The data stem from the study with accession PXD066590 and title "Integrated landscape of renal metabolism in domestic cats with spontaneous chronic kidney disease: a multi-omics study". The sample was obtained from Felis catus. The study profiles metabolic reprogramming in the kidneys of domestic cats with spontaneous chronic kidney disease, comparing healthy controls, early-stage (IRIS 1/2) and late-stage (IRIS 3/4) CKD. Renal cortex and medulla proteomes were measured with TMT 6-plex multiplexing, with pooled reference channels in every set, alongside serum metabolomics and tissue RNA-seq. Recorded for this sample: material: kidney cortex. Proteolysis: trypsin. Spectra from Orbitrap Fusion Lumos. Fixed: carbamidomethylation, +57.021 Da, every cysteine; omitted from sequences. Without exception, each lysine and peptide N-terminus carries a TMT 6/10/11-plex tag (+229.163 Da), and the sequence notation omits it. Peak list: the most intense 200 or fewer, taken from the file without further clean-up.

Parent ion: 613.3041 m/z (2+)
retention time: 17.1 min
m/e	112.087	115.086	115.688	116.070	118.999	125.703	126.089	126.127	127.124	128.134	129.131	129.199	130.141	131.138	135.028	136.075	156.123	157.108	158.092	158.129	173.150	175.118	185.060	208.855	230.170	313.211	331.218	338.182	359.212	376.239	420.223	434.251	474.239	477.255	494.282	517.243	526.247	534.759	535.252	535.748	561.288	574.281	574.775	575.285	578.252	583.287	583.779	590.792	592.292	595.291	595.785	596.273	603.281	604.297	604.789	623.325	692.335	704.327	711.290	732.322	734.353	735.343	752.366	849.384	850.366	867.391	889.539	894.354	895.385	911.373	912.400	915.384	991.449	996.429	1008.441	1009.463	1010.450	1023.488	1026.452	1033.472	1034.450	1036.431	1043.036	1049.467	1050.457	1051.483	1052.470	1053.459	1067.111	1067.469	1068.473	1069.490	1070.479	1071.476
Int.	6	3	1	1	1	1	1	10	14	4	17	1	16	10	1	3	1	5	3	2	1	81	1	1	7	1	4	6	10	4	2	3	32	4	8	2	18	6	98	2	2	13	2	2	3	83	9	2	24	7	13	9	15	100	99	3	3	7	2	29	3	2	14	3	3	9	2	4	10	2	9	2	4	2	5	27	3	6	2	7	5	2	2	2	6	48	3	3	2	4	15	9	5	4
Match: EDEEYRR (0.99)
Formula: C48[13C]4H81N14[15N]O19; Calculated mass: 1224.5938 Da; Mass error: -0.1 ppm; Cleavages seen: 6 of 6; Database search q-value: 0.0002; Source protein: Acetyl-CoA acetyltransferase, mitochondrial (ACAT1, A0ABI7XE45); Residues: 252-258; Organism: Felis catus; Precursor neutral mass: 1224.594 Da
Assignments:
* 112.087 = imm. R-NH3
* 126.127 = tag reporter
* 127.124 = tag reporter
* 128.134 = tag reporter
* 129.131 = tag reporter
* 130.141 = tag reporter
* 131.138 = tag reporter
* 136.075 = imm. Y
* 157.108 = y1-H2O
* 158.092 = y1-NH3
* 175.118 = y1
* 230.170 = whole tag
* 313.211 = y2-H2O
* 331.218 = y2
* 359.212 = b1
* 474.239 = b2
* 477.255 = y3-NH3
* 494.282 = y3
* 517.243 = b6-H2O²⁺
* 526.247 = b6²⁺
* 578.252 = internal EEYR
* 603.281 = b3
* 604.297 = precursor-H2O²⁺
* 604.789 = precursor-NH3²⁺
* 623.325 = y4
* 704.327 = a4
* 732.322 = b4
* 734.353 = y5-H2O
* 735.343 = y5-NH3
* 752.366 = y5
* 849.384 = y6-H2O
* 850.366 = y6-NH3
* 867.391 = y6
* 895.385 = b5
* 1023.488 = a6
* 1033.472 = b6-H2O
* 1034.450 = b6-NH3
* 1051.483 = b6